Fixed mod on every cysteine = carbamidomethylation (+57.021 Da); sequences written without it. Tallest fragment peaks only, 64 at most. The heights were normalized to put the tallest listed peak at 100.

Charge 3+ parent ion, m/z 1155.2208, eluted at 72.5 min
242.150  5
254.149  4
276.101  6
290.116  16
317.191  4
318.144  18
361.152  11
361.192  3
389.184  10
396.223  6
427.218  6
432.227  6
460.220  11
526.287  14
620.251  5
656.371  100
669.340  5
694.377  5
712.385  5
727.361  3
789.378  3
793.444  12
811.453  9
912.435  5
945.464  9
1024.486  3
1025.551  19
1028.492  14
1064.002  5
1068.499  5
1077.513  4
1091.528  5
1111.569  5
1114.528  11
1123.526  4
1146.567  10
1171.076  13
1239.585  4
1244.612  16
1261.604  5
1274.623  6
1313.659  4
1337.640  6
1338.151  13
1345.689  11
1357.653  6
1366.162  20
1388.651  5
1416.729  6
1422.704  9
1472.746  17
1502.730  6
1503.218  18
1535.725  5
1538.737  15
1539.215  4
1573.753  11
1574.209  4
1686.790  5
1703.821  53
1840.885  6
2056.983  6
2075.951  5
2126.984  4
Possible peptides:
1. VAM(ox)AACLGWFITAGGTHPAFNSELSSDPLEAAR | firm, 99%
Modified residues: oxidation on M3
Molecular formula: C152H231N41O48S2
Precursor error: +2.0 ppm
Explained intensity: 66%
Backbone bonds with an ion: 18 of 32
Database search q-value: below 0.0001
Taxon: Phaeodactylum tricornutum
Order not fixed by the main ion series: V1-M3, G8-W9, G14-T16, P18-A19, S22-L24, S25-D27, P28-E30, A31-R33
Matched peaks: 317.191 is y(3) | 656.371 is y(6) | 945.464 is y(9) | 1274.623 is y(12) | 1388.651 is y(13) | 1535.725 is y(14) | 1703.821 is y(16) | 1840.885 is y(17) | 1028.492 is y(20)^2+ | 2126.984 is y(21) | 1064.002 is y(21)^2+ | 1114.528 is y(22)^2+ | 1171.076 is y(23)^2+ | 1244.612 is y(24)^2+ | 1366.162 is y(26)^2+ | 1422.704 is y(27)^2+ | 1502.730 is y(28)^2+ | 1573.753 is y(30)^2+ | 318.144 is b(3) | 389.184 is b(4) | 460.220 is b(5) | 620.251 is b(6) | 1123.526 is b(10) | 1337.640 is b(12) | 2075.951 is b(20) | 1574.209 is b(30)^2+ | 1686.790 is y(16)-17 | 912.435 is y(17)-17^2+ | 1357.653 is y(26)-17^2+ | 254.149 is b(3)-64 | 396.223 is b(5)-64 | 669.340 is b(7)-64 | 361.192 is a(4) | 432.227 is a(5) | 290.116 is int(AM(ox)A) | 361.152 is int(AM(ox)AA)

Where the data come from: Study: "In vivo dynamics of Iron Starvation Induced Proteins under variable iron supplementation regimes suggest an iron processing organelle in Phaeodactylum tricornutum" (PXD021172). This one is from Phaeodactylum tricornutum. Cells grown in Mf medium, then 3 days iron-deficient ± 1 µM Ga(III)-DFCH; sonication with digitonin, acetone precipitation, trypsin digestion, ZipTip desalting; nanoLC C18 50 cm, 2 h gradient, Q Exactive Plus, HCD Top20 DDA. Protease for the digest: trypsin. Spectrometer: Q Exactive Plus.